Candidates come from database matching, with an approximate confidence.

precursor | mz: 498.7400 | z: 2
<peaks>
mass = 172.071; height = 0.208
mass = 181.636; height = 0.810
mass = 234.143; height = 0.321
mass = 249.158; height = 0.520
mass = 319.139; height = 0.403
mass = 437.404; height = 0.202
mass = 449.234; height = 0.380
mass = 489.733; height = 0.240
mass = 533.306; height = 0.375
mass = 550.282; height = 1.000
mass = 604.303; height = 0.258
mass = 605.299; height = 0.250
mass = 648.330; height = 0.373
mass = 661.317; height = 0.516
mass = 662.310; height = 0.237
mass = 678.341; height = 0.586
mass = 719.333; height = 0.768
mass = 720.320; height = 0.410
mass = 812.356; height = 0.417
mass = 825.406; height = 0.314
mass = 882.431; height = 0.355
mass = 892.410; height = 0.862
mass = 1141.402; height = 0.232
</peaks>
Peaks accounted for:
y2 +SK: 234.143
y5 +GSA: 449.234
y6 +T: 550.282
y7 +Q: 678.341
y8 +F: 825.406
y9 +G: 882.431
b2 +NG: 172.071
b3 +F: 319.139
y7-NH3: 661.317
prec-H2O 2+: 489.733
Peptide matches:
1. NGFQTGSASK (confidence 99%)
Intensity explained: 43%
Bonds covered: 6 of 9
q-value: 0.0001
Residues whose order the peaks leave open: G6-A8, S9-K10

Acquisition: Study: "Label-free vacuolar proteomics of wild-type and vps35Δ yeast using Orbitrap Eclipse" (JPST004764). The analysed material came from Saccharomyces cerevisiae. Sample details: strain: BY4741; material: isolated vacuoles; genotype: vps35 deletion; time: stationary phase. Proteolysis was carried out with trypsin. Setup: Orbitrap Eclipse, HCD.